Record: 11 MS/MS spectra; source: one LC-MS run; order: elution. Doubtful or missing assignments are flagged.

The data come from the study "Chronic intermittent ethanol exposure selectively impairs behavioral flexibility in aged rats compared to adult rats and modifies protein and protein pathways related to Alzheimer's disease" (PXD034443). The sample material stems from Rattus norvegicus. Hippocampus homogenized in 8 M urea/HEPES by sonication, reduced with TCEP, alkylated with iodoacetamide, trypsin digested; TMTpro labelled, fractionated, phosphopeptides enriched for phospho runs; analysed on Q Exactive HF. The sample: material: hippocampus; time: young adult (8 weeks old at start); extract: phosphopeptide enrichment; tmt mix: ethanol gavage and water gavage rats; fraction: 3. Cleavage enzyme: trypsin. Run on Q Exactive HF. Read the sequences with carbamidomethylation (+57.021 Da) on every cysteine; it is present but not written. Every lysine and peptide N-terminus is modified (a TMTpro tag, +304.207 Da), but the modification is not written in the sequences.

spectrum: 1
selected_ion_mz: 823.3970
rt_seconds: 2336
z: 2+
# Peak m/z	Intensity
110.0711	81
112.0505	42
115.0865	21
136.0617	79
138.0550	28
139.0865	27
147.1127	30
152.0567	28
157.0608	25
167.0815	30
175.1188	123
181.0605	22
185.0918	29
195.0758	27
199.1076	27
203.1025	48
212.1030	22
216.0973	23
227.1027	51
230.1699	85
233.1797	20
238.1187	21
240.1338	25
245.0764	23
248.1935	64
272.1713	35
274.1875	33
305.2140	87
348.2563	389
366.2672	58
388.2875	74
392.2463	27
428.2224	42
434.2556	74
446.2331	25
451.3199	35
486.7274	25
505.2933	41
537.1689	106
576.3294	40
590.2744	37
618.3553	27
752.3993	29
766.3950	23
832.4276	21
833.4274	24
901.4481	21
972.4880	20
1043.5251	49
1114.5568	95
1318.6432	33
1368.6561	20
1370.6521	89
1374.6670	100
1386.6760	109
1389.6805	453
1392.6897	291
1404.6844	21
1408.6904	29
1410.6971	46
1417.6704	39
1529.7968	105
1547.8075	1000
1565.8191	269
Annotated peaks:
y_1: 175.1188
y_11-H3PO4: 1114.5568
whole tag: 305.2140
b_1: 434.2556
y_10-H3PO4: 1043.5251
b_2: 505.2933
b_3: 576.3294
y_7: 832.4276
y_8-H3PO4: 901.4481
y_9-H3PO4: 972.4880
Candidates, best first: {"EAAAS[+79.9663]NTNTLNR": "good, 85%", "something unlisted": "speculative, 15%"}
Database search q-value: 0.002 | Protein match: Voltage-dependent calcium channel gamma-8 subunit (Cacng8, Q8VHW5)

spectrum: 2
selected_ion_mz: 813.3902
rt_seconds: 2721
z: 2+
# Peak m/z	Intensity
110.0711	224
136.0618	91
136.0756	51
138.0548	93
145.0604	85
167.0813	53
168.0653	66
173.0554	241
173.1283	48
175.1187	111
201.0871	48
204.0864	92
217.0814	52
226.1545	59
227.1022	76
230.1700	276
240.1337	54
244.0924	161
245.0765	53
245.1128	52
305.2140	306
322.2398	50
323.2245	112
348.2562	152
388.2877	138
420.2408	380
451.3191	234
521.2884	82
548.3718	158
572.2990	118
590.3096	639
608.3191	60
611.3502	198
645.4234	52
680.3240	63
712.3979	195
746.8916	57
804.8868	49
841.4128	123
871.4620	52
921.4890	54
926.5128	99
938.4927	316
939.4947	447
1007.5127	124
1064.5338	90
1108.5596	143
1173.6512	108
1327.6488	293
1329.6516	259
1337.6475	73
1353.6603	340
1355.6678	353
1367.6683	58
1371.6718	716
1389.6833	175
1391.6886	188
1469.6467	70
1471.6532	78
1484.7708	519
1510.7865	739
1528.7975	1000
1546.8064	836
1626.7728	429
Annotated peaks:
b_3-H3PO4: 590.3096
b_1: 420.2408
y_5: 938.4927
whole tag: 305.2140
y_1: 451.3191
y_2: 611.3502
y_3: 712.3979
y_7-H3PO4: 1108.5596
y_6-H3PO4: 1007.5127
b_2: 521.2884
Candidates, best first: {"DTS[+79.9663]PETCK": "firm, 99%"}
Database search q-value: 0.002 | Protein match: RNA helicase (Dhx57, A0A0G2JZH9)

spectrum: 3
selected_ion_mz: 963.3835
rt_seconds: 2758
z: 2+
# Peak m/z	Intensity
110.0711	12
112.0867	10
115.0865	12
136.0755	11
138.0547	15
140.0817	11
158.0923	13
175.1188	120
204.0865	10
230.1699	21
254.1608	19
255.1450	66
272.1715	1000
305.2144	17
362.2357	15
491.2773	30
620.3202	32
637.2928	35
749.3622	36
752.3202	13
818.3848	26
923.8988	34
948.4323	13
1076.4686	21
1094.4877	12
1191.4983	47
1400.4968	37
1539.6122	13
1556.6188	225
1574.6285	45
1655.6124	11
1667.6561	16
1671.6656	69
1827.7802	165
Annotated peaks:
y_2: 272.1715
b_11-H3PO4: 1556.6188
y_1: 175.1188
y_2-NH3: 255.1450
b_8-H3PO4: 1191.4983
b_4: 749.3622
y_5: 637.2928
b_3: 620.3202
b_2: 491.2773
b_5-H3PO4: 818.3848
b_7-H3PO4: 1076.4686
y_2-H2O: 254.1608
whole tag: 305.2144
b_1: 362.2357
y_1-NH3: 158.0923
y_6: 752.3202
Imm-Y: 136.0755
Imm-R-NH3: 112.0867
Candidates, best first: {"GEEES[+79.9663]EEDSYDPR": "firm, 99%"}
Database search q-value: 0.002 | Protein match: Protein bassoon (Bsn, O88778)

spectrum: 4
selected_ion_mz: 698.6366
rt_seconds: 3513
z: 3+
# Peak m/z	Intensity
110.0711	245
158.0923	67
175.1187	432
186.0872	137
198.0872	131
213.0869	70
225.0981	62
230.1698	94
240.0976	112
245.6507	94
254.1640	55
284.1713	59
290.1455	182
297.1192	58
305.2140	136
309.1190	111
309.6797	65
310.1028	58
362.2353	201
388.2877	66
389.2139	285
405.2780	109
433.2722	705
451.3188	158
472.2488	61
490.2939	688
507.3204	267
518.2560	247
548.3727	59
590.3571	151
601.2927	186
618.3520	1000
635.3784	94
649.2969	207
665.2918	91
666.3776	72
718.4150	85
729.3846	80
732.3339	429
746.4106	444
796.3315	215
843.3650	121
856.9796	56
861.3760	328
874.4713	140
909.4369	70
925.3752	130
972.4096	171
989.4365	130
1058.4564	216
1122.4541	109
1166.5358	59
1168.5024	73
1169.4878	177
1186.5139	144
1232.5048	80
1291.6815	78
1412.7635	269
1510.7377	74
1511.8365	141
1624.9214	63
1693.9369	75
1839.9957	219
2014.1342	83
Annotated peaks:
b_4: 618.3520
b_2: 433.2722
b_3: 490.2939
b_5: 746.4106
y_1: 175.1187
y_6-CH4SO: 732.3339
y_7-CH4SO: 861.3760
y_3: 389.2139
y_4: 518.2560
y_6: 796.3315
y_5: 649.2969
b_1: 362.2353
y_2: 290.1455
a_4: 590.3571
b_6: 874.4713
internal GQ: 186.0872
whole tag: 305.2140
y_7: 925.3752
y_8-CH4SO: 989.4365
a_2: 405.2780
y_9-H3PO4: 1122.4541
a_5: 718.4150
b_5-NH3: 729.3846
y_1-NH3: 158.0923
Candidates, best first: {"GAGQQQS[+79.9663]QEM[+15.9949]MEVDR": "fair, 65%", "GAGQQQS[+79.9663]QEMM[+15.9949]EVDR": "speculative, 35%"}
Protein match: Protein phosphatase 1 regulatory subunit 7 (Ppp1r7, Q5HZV9)

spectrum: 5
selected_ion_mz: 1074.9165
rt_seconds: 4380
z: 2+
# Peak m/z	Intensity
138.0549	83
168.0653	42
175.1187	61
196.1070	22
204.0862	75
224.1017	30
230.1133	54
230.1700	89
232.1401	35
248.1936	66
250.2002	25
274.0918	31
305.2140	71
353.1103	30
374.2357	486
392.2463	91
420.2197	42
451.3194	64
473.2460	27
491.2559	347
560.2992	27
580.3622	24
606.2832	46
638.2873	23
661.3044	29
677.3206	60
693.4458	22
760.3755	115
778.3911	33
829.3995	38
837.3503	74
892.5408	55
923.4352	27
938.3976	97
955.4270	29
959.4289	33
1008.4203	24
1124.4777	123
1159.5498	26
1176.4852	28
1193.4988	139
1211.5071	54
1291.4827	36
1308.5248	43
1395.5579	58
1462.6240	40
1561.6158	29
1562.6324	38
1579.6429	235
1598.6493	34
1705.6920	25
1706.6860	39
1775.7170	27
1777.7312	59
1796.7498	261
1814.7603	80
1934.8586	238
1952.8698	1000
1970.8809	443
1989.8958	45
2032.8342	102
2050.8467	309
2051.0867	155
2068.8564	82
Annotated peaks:
y_5: 491.2559
y_15-H3PO4: 1579.6429
y_11-H3PO4: 1193.4988
y_10: 1124.4777
b_5-H3PO4: 760.3755
y_9: 938.3976
y_8: 837.3503
whole tag: 305.2140
y_1: 175.1187
y_7: 677.3206
y_13-H3PO4: 1395.5579
y_6: 606.2832
y_12-H3PO4: 1308.5248
y_4: 420.2197
y_11: 1291.4827
y_2: 232.1401
y_5-H2O: 473.2460
b_3-H2O: 638.2873
Candidates, best first: {"S[+79.9663]PSSDS[+79.9663]WTCADASTGR": "firm, 98%"}
Protein match: ADP-ribosylation factor GTPase-activating protein 1 (Arfgap1, Q62848)

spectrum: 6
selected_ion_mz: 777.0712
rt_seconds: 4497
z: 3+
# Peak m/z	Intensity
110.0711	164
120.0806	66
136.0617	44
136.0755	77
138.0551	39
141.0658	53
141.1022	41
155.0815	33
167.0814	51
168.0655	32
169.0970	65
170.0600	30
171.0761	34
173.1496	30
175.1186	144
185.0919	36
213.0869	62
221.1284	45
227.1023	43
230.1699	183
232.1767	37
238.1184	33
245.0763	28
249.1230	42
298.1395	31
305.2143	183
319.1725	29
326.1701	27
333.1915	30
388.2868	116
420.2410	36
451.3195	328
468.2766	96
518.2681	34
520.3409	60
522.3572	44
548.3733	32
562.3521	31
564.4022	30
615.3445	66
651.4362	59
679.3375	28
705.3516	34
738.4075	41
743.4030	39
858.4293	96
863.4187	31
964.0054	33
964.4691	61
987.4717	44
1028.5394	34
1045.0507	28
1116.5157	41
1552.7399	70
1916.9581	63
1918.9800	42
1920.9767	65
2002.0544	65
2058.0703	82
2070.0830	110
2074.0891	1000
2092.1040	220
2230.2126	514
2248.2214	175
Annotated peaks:
y_1: 451.3195
whole tag: 305.2143
b_1: 468.2766
b_4: 858.4293
Imm-Y: 136.0755
b_2: 615.3445
Imm-F: 120.0806
y_2-H3PO4: 520.3409
b_5: 987.4717
b_6: 1116.5157
b_3: 743.4030
Candidates, best first: {"YFQDEEYKS[+79.9663]K": "good, 90%", "YFQDEEY[+79.9663]KSK": "speculative, 10%"}
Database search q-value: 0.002 | Protein match: Synaptic vesicle glycoprotein 2B (Sv2b, Q63564)

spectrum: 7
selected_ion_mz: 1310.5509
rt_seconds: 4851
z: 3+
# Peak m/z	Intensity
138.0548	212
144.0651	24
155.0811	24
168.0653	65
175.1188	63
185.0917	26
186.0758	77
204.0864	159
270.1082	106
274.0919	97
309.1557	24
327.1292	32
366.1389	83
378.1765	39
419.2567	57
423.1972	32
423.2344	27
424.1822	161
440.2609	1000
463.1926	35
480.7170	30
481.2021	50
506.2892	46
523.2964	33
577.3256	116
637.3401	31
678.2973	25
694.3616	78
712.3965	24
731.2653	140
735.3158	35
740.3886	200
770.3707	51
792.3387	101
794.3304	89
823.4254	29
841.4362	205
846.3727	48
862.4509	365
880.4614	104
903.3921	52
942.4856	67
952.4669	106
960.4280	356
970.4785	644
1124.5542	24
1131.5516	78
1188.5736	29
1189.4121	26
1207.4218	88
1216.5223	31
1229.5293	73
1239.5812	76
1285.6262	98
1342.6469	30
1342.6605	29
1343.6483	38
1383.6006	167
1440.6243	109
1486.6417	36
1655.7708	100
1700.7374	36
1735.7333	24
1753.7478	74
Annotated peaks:
y_4: 440.2609
b_6: 970.4785
y_10-H3PO4: 862.4509
y_10: 960.4280
b_5: 841.4362
b_4: 740.3886
y_15: 1383.6006
internal PGPGD: 424.1822
b_3: 577.3256
y_16: 1440.6243
b_6-H2O: 952.4669
internal PGD: 270.1082
y_8: 792.3387
y_19-H3PO4: 1655.7708
y_15-H3PO4: 1285.6262
y_8-H3PO4: 694.3616
y_13-H3PO4: 1131.5516
b_9: 1239.5812
y_19: 1753.7478
y_13: 1229.5293
a_6: 942.4856
y_1: 175.1188
b_1: 419.2567
b_2: 506.2892
y_16-H3PO4 13C: 1343.6483
b_13: 1700.7374
b_11: 1486.6417
y_7: 735.3158
y_5-H3PO4: 523.2964
internal GPGD: 327.1292
y_7-H3PO4: 637.3401
y_10²⁺: 480.7170
y_16-H3PO4: 1342.6469
y_14-H3PO4: 1188.5736
b_5-H2O: 823.4254
y_4-NH3: 423.2344
internal PS: 185.0917
y_6: 678.2973
b_8: 1124.5542
internal PG: 155.0811
a_4: 712.3965
y_19-H2O: 1735.7333
internal GPGP: 309.1557
Candidates, best first: {"NSAYTEPGDSCVDMETDPSEGPGPGDPAGGGT[+79.9663]PPAR": "firm, 99%"}
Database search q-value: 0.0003 | Protein match: Voltage-dependent L-type calcium channel subunit beta-1 (Cacnb1, A0A0G2K4U4)

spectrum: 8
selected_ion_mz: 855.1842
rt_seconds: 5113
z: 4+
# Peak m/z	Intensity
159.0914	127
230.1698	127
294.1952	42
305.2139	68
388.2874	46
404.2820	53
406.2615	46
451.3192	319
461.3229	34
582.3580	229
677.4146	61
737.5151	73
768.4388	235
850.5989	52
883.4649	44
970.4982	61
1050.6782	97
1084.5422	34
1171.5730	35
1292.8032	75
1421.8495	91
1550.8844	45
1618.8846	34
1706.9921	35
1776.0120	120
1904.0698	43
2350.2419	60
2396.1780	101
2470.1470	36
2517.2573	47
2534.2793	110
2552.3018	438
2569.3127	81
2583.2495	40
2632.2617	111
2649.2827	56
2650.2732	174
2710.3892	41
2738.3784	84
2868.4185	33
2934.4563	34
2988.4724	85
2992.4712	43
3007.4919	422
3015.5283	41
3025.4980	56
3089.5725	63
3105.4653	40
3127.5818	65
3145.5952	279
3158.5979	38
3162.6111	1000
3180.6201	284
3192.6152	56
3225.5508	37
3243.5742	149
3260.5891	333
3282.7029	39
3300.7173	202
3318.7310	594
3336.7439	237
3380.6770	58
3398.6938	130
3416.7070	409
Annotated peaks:
b_18-H3PO4: 2552.3018
y_1: 451.3192
y_3: 768.4388
y_2: 582.3580
b_18: 2650.2732
Imm-W: 159.0914
b_10-H3PO4: 1776.0120
b_18-H2O: 2632.2617
b_4: 1050.6782
b_7: 1421.8495
b_19-H3PO4: 2738.3784
b_6: 1292.8032
b_1: 737.5151
whole tag: 305.2139
y_5: 970.4982
b_16-H3PO4: 2350.2419
b_2: 850.5989
b_17-H2O: 2517.2573
b_8: 1550.8844
y_4: 883.4649
b_11-H3PO4: 1904.0698
y_19-H3PO4: 2470.1470
b_9: 1706.9921
y_7: 1171.5730
y_6: 1084.5422
b_3²⁺: 461.3229
Candidates, best first: {"KIAELEEERS[+79.9663]QGSTSNSDWMK": "fair, 80%", "KIAELEEERSQGS[+79.9663]TSNSDWMK": "speculative, 15%"}
Protein match: Microtubule-associated protein 1B (Map1b, P15205)

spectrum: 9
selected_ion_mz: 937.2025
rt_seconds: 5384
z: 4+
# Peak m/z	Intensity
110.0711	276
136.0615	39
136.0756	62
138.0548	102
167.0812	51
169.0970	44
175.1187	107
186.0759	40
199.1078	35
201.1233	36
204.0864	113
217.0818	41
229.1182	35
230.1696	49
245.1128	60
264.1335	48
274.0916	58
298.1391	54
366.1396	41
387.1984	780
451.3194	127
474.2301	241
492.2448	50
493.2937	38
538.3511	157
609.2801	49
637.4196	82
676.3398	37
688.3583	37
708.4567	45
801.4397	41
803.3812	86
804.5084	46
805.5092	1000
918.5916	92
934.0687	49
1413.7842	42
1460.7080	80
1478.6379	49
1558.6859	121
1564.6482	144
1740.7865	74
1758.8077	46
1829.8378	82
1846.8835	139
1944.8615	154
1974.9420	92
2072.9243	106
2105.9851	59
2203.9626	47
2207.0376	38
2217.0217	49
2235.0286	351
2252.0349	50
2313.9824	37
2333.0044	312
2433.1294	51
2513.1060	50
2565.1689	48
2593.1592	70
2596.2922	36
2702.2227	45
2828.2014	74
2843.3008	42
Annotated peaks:
y_5: 805.5092
b_17-H3PO4: 2235.0286
b_17: 2333.0044
Imm-H: 110.0711
y_2: 538.3511
b_14: 1944.8615
b_14-H3PO4: 1846.8835
y_1: 451.3194
b_10: 1558.6859
b_15: 2072.9243
y_6: 918.5916
b_15-H3PO4: 1974.9420
y_3: 637.4196
b_13: 1829.8378
b_10-H3PO4: 1460.7080
b_12-H2O: 1740.7865
b_21: 2828.2014
b_20-H3PO4: 2593.1592
b_16-H3PO4: 2105.9851
b_19-H3PO4: 2433.1294
b_19-H2O: 2513.1060
internal PTCHL: 609.2801
b_16: 2203.9626
b_12: 1758.8077
y_4: 708.4567
internal PA: 169.0970
y_10: 1413.7842
b_22-H3PO4: 2843.3008
internal SE: 217.0818
b_2: 493.2937
internal SL: 201.1233
internal TP: 199.1078
Candidates, best first: {"STPS[+79.9663]WQRSEDSLADQMEPTCHLPAVSK": "fair, 65%", "STPSWQRS[+79.9663]EDSLADQMEPTCHLPAVSK": "speculative, 25%", "ST[+79.9663]PSWQRSEDSLADQMEPTCHLPAVSK": "speculative, 5%"}

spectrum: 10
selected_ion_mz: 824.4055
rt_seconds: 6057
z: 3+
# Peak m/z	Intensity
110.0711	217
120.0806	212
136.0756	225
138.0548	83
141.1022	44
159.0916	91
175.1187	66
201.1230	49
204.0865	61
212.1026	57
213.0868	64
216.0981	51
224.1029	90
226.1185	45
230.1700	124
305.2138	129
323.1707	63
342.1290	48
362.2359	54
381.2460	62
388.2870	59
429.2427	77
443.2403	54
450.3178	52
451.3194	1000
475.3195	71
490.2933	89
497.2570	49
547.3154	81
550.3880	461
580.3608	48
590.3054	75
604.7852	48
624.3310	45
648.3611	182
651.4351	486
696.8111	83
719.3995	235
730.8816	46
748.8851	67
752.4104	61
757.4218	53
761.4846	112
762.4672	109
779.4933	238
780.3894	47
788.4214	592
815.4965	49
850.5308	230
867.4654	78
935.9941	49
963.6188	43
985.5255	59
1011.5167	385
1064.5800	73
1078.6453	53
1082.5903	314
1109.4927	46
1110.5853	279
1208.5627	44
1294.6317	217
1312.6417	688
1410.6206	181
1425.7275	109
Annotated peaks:
y_1: 451.3194
b_6-H3PO4: 788.4214
y_3: 651.4351
y_2: 550.3880
y_4: 779.4933
b_5: 719.3995
y_5: 850.5308
b_4: 648.3611
b_12-H3PO4: 1410.6206
whole tag: 305.2138
y_4-H2O: 761.4846
y_4-NH3: 762.4672
b_2: 490.2933
b_3: 547.3154
y_4-H2O²⁺: 381.2460
b_1: 362.2359
y_7: 1078.6453
internal TV: 201.1230
b_9-H3PO4: 1109.4927
b_10-H3PO4: 1208.5627
y_6: 963.6188
Candidates, best first: {"GQGTAS[+79.9663]PGS[+79.9663]VSDLAQTVK": "good, 95%"}
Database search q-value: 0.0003 | Protein match: Adenylate cyclase type 9 (Adcy9, M0R5U4)

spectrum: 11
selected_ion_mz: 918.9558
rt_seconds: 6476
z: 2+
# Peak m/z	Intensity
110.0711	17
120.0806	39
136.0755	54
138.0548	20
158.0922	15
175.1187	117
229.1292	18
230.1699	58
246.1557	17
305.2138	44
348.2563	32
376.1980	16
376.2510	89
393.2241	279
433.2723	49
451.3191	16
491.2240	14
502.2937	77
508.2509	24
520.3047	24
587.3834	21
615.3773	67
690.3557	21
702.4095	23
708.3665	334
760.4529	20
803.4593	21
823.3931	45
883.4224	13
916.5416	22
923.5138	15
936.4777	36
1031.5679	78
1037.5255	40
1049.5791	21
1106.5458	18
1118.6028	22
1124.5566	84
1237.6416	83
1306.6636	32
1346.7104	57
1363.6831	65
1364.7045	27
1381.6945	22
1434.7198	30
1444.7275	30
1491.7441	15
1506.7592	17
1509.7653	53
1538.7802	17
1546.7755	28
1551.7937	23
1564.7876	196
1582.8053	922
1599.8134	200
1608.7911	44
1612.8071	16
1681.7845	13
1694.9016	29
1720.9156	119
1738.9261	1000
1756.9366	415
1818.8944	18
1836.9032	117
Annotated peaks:
y_6: 708.3665
y_3: 393.2241
y_1: 175.1187
prec: 1836.9032
b_1: 376.2510
y_10: 1124.5566
y_11: 1237.6416
b_8-H3PO4: 1031.5679
b_3-H3PO4: 502.2937
b_4-H3PO4: 615.3773
y_13-H3PO4: 1363.6831
b_11-H3PO4: 1346.7104
b_2: 433.2723
y_7: 823.3931
whole tag: 305.2138
y_9: 1037.5255
Imm-F: 120.0806
y_8: 936.4777
y_12-H3PO4: 1306.6636
a_1: 348.2563
y_4: 508.2509
b_5-H3PO4: 702.4095
b_7-H3PO4: 916.5416
b_9-H3PO4: 1118.6028
b_6-H3PO4: 803.4593
y_6-H2O: 690.3557
y_10-H2O: 1106.5458
y_2-NH3: 229.1292
y_2: 246.1557
y_3-NH3: 376.1980
y_1-NH3: 158.0922
y_4-NH3: 491.2240
b_6-H2O: 883.4224
Candidates, best first: {"AGS[+79.9663]ISTLDSLDFAR": "firm, 99%"}
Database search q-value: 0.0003 | Protein match: RAB11-binding protein RELCH (Relch, A0A8I5ZRA1)